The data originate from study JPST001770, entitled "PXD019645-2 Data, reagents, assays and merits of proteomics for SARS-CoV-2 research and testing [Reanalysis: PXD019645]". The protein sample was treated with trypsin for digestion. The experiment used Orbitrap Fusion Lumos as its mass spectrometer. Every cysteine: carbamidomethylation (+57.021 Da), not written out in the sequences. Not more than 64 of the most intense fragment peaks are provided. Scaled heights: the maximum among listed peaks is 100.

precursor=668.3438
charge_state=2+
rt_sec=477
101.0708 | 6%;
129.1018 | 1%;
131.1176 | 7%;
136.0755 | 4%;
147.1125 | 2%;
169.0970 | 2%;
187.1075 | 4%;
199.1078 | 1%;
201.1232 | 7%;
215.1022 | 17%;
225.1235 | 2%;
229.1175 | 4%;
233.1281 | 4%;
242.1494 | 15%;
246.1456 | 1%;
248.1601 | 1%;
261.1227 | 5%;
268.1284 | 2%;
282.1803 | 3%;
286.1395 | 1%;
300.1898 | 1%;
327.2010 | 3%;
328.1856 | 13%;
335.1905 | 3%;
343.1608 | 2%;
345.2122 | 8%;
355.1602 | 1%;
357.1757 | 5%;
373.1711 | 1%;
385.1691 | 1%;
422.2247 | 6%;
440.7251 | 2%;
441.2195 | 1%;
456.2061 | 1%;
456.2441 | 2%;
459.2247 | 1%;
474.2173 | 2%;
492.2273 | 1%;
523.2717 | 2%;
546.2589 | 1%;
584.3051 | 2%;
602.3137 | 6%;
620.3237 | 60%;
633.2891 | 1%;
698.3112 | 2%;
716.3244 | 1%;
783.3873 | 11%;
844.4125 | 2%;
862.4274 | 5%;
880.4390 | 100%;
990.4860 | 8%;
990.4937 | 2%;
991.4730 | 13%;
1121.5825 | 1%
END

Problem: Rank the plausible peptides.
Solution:
1) VDLQPYPTSSTK 0.99

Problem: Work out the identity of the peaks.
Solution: imm(Q) at 101.0708, y1-H2O at 129.1018, imm(Y) at 136.0755, y1 at 147.1125, a2 at 187.1075, internal PT at 199.1078, internal DL-CO at 201.1232, b2 at 215.1022, internal DL at 229.1175, internal PY-CO at 233.1281, internal LQ at 242.1494, y2 at 248.1601, internal PY at 261.1227, internal PTS-H2O at 268.1284, internal PTS at 286.1395, a3 at 300.1898, b3 at 328.1856, y3 at 335.1905, internal DLQ at 357.1757, internal PTSS at 373.1711, y4 at 422.2247, y8++ at 440.7251, b4 at 456.2441, internal PYPT at 459.2247, internal PTSST at 474.2173, y5 at 523.2717, internal PYPTS at 546.2589, y6-H2O at 602.3137, y6 at 620.3237, internal PYPTSS at 633.2891, y7 at 783.3873, y8-H2O at 862.4274, y8 at 880.4390, y9-H2O at 990.4860, y9-NH3 at 991.4730, y10 at 1121.5825

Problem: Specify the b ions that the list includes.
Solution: b2, b3 and b4.

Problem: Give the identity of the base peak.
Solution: m/z 880.4390 corresponds to y8, i.e. the last 8 residues (PYPTSSTK), charge 1+.

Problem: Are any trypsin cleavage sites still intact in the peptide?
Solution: There are none.

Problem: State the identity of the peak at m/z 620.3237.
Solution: m/z 620.3237 is assigned as y6, that is, the last 6 residues (PTSSTK), charge 1+.